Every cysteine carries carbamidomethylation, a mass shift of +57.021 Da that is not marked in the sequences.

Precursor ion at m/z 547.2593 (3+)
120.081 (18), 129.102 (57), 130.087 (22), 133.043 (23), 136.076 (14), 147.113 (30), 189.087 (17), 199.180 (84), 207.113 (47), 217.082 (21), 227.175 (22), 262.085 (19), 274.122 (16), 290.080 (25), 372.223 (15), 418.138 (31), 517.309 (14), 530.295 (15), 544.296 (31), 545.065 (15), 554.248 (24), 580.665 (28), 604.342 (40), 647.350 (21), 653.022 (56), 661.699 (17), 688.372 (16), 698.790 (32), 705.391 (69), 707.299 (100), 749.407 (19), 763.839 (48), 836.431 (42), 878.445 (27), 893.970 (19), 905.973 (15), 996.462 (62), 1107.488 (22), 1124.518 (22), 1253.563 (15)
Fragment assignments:
147.113	y1 +K
517.309	y4 +NQK
604.342	y5 +S
705.391	y6 +T
836.431	y7 +M
996.462	y8 +C
1124.518	y9 +Q
1253.563	y10 +E
707.299	y11^2 +C
763.839	y12^2 +L
227.175	b2 +IL
129.102	y1-18
130.087	y1-17
1107.488	y9-17
554.248	y9-17^2
698.790	y11-17^2
199.180	a2
189.087	int(TS)
262.085	int(CE-28)
274.122	int(LC)
290.080	int(CE)
418.138	int(CEQ)
133.043	immonium C(cam)
Candidate: ILCEQCMTSNQKK
Reliability: high
Modified residues: only the fixed ones
Chemical formula: C65H114N20O23S3
Calculated monoisotopic mass: 1638.7528 Da
Error: +2.0 ppm
Cleavages seen: 10 of 12
Source protein: Transcriptional repressor p66-beta (GATAD2B, Q8WXI9)
Protein's organism: Homo sapiens
Order not shown by the fragments: N10-K12

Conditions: Sample species: Homo sapiens. Experimental condition: strain: U2OS; treatment: untreated; time: 0 h; extract: His10-SUMO-2 conjugate purification (denaturing). Proteins were subjected to digestion with trypsin. Which fragmentation method? HCD.